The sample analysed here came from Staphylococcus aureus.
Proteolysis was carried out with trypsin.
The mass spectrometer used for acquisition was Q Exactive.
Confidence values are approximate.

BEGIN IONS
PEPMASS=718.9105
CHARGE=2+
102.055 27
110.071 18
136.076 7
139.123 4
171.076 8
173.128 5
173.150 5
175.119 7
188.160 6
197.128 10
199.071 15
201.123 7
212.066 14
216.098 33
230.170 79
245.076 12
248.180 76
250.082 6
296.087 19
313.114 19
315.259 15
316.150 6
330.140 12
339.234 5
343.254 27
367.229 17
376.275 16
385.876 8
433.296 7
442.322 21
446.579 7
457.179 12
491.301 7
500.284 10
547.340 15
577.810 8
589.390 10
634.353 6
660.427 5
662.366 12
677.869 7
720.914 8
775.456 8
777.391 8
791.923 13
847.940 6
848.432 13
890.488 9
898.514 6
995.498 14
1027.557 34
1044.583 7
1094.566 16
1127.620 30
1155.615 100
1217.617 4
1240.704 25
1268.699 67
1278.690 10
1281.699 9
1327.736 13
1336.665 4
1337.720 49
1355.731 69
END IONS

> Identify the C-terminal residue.
Lysine (K).

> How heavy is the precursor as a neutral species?
The expression (m/z − 1.00728) × 2 evaluates to 1435.806 Da.

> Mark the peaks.
intact tag (230.170) | a1 (315.259) | b1 (343.254) | y1 (376.275) | y2 (433.296) | b2 (442.322) | y3 (547.340) | b3 (589.390) | b4 (660.427) | y4 (662.366) | b5 (775.456) | y5 (777.391) | y6 (848.432) | b6 (890.488) | y7 (995.498) | y8 (1094.566)

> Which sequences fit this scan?
[TMT6plex]-IVFADDNGK[TMT6plex]
Posterior probability: 99%

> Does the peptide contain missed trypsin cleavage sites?
No site was missed.

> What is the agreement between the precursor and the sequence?
The deviation from the calculated m/z of 718.9111 is -0.9 ppm.

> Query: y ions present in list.
y1, y2, y3, y4, y5, y6, y7 and y8.

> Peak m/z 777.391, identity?
The ion y5 accounts for m/z 777.391: the last 5 residues (DDNGK), charge 1+.